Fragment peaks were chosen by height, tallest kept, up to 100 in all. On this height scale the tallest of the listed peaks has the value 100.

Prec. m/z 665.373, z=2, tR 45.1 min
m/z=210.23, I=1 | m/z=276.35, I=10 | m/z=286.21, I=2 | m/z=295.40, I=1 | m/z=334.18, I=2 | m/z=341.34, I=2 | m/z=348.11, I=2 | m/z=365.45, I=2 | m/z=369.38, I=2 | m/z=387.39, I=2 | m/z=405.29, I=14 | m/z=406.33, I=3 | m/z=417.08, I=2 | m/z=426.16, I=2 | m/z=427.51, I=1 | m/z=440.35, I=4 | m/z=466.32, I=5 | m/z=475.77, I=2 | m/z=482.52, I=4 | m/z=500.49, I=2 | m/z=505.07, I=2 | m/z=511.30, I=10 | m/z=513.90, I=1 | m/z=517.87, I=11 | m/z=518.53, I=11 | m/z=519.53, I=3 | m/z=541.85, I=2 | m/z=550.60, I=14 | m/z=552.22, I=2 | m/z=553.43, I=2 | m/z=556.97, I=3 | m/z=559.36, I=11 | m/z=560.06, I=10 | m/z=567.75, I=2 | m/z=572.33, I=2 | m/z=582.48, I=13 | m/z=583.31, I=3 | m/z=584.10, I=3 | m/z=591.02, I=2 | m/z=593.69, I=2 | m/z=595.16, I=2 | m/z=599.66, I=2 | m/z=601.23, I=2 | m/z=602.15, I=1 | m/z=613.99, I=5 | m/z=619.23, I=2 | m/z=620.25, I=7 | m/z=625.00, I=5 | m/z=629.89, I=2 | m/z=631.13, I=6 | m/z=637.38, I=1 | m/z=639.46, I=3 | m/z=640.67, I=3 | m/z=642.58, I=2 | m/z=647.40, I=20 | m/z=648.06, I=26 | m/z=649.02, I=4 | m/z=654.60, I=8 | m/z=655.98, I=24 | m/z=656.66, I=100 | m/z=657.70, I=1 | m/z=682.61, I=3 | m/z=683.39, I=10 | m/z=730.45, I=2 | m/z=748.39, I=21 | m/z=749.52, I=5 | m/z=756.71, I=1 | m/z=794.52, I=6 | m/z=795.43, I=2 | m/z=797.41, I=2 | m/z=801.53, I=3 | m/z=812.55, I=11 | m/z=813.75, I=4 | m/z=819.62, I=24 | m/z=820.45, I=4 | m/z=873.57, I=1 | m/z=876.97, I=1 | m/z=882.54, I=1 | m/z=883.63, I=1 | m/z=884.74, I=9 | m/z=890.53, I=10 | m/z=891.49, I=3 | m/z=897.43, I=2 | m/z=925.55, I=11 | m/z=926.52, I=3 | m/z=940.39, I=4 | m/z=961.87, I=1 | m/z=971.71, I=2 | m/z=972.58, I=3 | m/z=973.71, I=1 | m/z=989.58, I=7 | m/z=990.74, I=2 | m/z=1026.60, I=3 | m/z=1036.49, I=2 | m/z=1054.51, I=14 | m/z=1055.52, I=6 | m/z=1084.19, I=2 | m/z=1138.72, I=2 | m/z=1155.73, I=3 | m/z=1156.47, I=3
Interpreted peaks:
* 276.35 = y2
* 341.34 = b3
* 405.29 = y3
* 406.33 = y3 13C
* 440.35 = b4
* 511.30 = b5
* 518.53 = y4
* 519.53 = y4 13C
* 550.60 = y10-H2O^2+
* 559.36 = y10^2+
* 582.48 = b6
* 583.31 = b6 13C
* 647.40 = y5
* 656.66 = prec-H2O^2+
* 683.39 = b7
* 748.39 = y6
* 749.52 = y6 13C
* 794.52 = b8-H2O
* 801.53 = y7-H2O
* 812.55 = b8
* 819.62 = y7
* 820.45 = y7 13C
* 890.53 = y8
* 891.49 = y8 13C
* 925.55 = b9
* 926.52 = b9 13C
* 972.58 = y9-NH3
* 973.71 = y9-NH3 13C
* 989.58 = y9
* 990.74 = y9 13C
* 1026.60 = a10
* 1054.51 = b10
* 1055.52 = b10 13C
* 1155.73 = b11
Peptide: LVQVAATELETR
Est. probability: 99%
Runners-up: -
Mods: none; Chemical formula: C57H100N16O20; Calculated mass: 1328.7300 Da; Share of listed intensity explained: 62%; Cleavages seen: 10 of 11; Protein match: DNA helicase-2 / ATP-dependent DNA helicase PcrA (SAMN02745229_01628, A0A1M5YNK4); Position in protein: 364-375; Protein's organism: Butyrivibrio fibrisolvens; Residues whose order the peaks leave open: L1-V2

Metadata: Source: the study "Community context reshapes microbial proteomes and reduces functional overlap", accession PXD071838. Enzymatic digestion was performed using trypsin. The data were collected using CID fragmentation. Fragment m/z values are accurate only to about 0.5.